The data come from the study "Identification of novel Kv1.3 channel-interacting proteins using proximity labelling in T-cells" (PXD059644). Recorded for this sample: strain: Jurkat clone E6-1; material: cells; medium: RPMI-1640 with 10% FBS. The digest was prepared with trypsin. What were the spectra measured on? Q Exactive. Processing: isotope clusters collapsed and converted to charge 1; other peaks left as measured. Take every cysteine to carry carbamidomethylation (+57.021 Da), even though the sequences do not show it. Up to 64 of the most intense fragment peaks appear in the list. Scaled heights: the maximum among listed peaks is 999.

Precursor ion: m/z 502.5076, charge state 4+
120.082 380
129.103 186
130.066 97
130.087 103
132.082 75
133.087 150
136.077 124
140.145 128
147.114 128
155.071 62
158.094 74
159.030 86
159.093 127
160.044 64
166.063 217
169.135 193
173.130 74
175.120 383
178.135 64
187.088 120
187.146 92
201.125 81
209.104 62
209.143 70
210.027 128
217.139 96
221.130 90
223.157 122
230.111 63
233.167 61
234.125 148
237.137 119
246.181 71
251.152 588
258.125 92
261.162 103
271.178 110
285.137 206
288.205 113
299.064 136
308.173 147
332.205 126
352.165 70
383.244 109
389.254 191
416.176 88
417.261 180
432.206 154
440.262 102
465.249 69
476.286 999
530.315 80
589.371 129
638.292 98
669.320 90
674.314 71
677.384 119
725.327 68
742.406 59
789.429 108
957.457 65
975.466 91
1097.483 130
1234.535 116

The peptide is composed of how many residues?
19 amino acid residues.

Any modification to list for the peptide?
Negative.

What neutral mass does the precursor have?
2006.001 Da; that is (m/z − 1.00728) times 4.

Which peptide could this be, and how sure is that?
LHGLGDTGHSWADALSTIR [very high, 99%]

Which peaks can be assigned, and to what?
| m/z | ion |
|---|---|
| 158.09 | y1-17 |
| 159.09 | imm(W) |
| 175.12 | y1 |
| 223.16 | a2 |
| 251.15 | b2 |
| 271.18 | y2-17 |
| 288.21 | y2 |
| 308.17 | b3 |
| 389.25 | y3 |
| 476.29 | y4 |
| 589.37 | y5 |
| 674.31 | b13^2 |
| 957.46 | b10-18 |
| 975.47 | b10 |

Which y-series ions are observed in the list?
y1, y2, y3, y4 and y5.

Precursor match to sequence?
The theoretical m/z is 502.5065, which gives an error of +2.1 ppm.